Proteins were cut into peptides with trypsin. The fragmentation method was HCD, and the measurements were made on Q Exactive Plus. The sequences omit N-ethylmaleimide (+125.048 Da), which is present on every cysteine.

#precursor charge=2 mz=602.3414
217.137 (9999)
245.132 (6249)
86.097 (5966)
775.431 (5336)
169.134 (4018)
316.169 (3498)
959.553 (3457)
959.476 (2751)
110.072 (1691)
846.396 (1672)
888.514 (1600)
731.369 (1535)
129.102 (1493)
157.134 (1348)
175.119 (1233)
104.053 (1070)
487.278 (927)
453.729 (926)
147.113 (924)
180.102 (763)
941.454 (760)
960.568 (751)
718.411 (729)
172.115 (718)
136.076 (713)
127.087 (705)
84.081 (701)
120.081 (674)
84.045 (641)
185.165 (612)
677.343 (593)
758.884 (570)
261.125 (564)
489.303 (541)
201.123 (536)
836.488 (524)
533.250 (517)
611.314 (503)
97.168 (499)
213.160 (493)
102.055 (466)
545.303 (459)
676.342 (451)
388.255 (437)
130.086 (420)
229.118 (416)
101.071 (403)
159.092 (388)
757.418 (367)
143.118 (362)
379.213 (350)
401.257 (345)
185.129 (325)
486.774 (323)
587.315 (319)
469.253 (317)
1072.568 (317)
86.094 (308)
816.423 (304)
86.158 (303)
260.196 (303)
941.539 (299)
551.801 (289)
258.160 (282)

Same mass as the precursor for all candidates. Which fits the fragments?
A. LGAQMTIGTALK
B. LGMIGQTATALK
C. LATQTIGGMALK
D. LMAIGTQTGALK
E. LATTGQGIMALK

LMAIGTQTGALK, choice D.

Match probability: 99%
Labelled peaks: y1 = 147.113, y2 = 260.196, y4 = 388.255, y5 = 489.303, y7 = 718.411, y8 = 775.431, y9 = 888.514, y10 = 959.553, b2 = 245.132, b3 = 316.169, b8 = 816.423, y1-H2O = 129.102, y1-NH3 = 130.086, y8-H2O = 757.418, y8-H2O++ = 379.213, y10-H2O = 941.539, a2 = 217.137, int. AI-CO = 157.134, int. AI = 185.129, imm(Q-NH3) = 84.045, imm(K-NH3) = 84.081, imm(L/I) = 86.097, imm(Q) = 101.071, imm(M) = 104.053
Probably co-isolated: MILDGEIQER (2+), giving y1 = 175.119, y4 = 545.303, y6 = 731.369, y7 = 846.396, y8 = 959.476, y9 = 1072.568